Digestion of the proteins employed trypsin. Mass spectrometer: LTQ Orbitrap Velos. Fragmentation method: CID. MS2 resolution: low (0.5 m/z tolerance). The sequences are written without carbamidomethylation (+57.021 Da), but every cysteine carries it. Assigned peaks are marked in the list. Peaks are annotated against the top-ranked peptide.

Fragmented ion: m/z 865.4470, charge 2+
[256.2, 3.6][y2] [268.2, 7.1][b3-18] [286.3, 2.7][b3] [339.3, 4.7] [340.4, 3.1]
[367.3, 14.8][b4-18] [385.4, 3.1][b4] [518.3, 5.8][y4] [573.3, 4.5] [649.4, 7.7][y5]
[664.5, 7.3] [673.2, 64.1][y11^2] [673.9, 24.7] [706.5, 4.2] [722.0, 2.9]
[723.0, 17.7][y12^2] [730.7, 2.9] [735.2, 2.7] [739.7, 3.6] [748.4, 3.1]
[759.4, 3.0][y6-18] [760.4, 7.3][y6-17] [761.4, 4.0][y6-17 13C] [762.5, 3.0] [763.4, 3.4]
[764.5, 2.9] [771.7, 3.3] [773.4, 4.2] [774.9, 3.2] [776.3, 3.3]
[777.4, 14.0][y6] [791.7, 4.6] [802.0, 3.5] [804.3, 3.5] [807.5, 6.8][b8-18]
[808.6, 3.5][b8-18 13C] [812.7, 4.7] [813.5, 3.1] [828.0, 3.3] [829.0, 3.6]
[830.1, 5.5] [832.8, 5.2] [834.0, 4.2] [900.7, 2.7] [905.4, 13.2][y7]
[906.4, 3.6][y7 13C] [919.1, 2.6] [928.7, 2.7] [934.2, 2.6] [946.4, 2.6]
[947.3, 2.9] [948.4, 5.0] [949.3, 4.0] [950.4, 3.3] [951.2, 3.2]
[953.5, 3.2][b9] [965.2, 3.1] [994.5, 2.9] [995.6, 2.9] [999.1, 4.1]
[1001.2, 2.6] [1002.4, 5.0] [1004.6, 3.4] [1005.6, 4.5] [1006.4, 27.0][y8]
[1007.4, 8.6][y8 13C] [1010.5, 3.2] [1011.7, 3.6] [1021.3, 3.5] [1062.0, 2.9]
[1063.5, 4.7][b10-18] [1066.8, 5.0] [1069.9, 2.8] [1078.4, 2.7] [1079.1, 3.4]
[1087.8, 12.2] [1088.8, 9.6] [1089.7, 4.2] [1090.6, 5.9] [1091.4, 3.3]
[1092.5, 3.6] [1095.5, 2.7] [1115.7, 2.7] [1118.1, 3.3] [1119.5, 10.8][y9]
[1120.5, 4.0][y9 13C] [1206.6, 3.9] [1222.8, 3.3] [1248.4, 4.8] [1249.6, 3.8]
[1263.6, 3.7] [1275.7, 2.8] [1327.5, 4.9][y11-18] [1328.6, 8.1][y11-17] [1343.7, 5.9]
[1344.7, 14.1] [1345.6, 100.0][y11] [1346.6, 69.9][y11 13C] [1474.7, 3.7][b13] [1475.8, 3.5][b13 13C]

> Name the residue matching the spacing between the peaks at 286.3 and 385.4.
Taking the difference yields 99.1, in agreement with valine (V), residue mass 99.1.

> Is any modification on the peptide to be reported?
Yes, it has a heavy SILAC label on R15.

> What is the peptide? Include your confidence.
ALTVPELTQQMFDAR[Label:13C(6)15N(4)] (confidence 99%)